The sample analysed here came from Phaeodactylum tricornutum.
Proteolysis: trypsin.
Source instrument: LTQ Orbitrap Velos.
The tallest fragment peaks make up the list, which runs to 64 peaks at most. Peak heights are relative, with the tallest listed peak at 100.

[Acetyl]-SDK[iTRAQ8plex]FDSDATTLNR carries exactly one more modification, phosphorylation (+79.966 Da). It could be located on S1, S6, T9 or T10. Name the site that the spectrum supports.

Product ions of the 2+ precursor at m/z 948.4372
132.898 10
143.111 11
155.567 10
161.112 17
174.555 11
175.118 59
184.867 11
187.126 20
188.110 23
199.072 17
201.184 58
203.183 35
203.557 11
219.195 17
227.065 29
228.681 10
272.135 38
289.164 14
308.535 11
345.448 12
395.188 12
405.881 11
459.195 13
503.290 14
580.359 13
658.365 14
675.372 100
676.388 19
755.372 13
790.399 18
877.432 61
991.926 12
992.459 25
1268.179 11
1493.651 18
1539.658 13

Answer: S1 ([Acetyl]-S[Phospho]DK[iTRAQ8plex]FDSDATTLNR). Ion evidence (y8+ at 877.432 and y9+ at 992.459) fits S1, not S6. The fragment evidence, y6+ at 675.372, y8+ at 877.432 and y9+ at 992.459, agrees with S1 but not with T9. Localization to S1 is in line with y6+ at 675.372, y8+ at 877.432 and y9+ at 992.459; localization to T10 is not.

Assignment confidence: high
Assigned peaks:
175.118	y1+
227.065	b2-H3PO4+
272.135	y2-NH3+
503.290	y4+
675.372	y6+
755.372	b11-H3PO4++
790.399	y7+
877.432	y8+
992.459	y9+